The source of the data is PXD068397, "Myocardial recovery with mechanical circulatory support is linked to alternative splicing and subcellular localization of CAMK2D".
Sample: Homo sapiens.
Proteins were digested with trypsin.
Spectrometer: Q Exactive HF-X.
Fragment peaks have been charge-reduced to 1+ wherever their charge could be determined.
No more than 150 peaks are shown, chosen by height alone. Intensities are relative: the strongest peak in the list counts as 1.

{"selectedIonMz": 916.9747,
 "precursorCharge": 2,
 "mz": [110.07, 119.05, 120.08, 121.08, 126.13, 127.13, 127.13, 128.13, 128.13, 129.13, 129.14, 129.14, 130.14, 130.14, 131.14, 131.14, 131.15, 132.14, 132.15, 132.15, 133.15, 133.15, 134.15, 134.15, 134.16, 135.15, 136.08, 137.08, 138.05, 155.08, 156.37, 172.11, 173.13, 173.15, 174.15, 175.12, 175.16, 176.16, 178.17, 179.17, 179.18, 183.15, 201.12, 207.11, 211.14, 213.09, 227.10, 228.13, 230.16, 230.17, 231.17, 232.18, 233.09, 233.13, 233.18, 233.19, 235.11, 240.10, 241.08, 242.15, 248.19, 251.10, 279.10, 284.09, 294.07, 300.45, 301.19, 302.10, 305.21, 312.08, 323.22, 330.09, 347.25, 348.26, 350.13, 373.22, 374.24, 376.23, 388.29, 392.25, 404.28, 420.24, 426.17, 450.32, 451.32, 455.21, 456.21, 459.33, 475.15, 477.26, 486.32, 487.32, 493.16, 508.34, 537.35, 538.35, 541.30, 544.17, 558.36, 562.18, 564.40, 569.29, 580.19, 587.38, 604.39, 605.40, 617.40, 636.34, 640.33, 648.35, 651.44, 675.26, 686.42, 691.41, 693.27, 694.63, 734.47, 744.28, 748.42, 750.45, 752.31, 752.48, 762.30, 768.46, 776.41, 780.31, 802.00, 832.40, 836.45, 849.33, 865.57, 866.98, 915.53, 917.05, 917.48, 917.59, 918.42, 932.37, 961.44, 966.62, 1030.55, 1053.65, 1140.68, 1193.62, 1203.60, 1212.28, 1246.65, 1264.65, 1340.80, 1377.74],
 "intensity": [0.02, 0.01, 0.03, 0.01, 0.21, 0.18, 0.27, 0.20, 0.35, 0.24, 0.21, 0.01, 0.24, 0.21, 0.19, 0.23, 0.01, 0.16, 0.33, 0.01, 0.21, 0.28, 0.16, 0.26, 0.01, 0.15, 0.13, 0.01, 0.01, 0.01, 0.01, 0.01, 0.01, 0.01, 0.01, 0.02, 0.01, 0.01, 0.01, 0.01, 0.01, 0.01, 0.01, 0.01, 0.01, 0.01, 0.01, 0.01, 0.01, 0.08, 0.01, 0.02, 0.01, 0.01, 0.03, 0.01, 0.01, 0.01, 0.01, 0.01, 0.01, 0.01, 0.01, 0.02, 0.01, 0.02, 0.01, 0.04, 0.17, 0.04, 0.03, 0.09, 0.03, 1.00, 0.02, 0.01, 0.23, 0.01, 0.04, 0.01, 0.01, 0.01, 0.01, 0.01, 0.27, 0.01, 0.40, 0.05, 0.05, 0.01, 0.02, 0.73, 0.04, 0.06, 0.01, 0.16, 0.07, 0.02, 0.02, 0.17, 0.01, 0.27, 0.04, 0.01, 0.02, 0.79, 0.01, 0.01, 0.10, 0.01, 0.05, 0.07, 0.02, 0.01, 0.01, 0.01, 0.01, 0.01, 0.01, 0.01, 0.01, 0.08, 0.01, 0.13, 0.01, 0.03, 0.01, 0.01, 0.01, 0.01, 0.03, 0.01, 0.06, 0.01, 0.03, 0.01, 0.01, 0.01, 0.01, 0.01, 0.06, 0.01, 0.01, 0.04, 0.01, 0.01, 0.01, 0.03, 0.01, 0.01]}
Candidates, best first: {"(+304.21)-C(+47.98)LAYDFYPGK(+304.21)": "90%"}
PTMs: a TMTpro tag on the N-terminus, trioxidation on C1 and a TMTpro tag on K10
Formula: C72[13C]14H127N13[15N]4O24S
Calculated monoisotopic mass: 1831.9312 Da
Mass error: +2.0 ppm
Cleavages seen: 8 of 9
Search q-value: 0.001
Source protein: Zinc-alpha-2-glycoprotein (AZGP1, P25311)
Residues: 225-234
Protein's organism: Homo sapiens
Neutral mass: 1831.935 Da
Explained peaks: 605.40 (y3); 456.21 (b1); 128.13 (reporter); 132.15 (reporter); 133.15 (reporter); 569.29 (b2); 127.13 (reporter); 451.32 (y1); 134.15 (reporter); 129.13 (reporter); 130.14 (reporter); 131.14 (reporter); 126.13 (reporter); 133.15 (reporter); 130.14 (reporter); 129.14 (reporter); 128.13 (reporter); 131.14 (reporter); 127.13 (reporter); 305.21 (whole tag); 132.14 (reporter); 134.15 (reporter); 135.15 (reporter); 136.08 (immonium Y); 768.46 (y4); 640.33 (b3); 541.30 (a2); 508.34 (y2); 1030.55 (y6); 1193.62 (y7); 120.08 (immonium F); 1264.65 (y8); 350.13 (AYD internal); 426.17 (YDF internal); 587.38 (y3-H2O); 1377.74 (y9); 132.15 (reporter); 131.15 (reporter); 134.16 (reporter); 137.08 (immonium Y isotope); 1246.65 (y8-H2O); 129.14 (reporter); 121.08 (immonium F isotope); 750.45 (y4-H2O)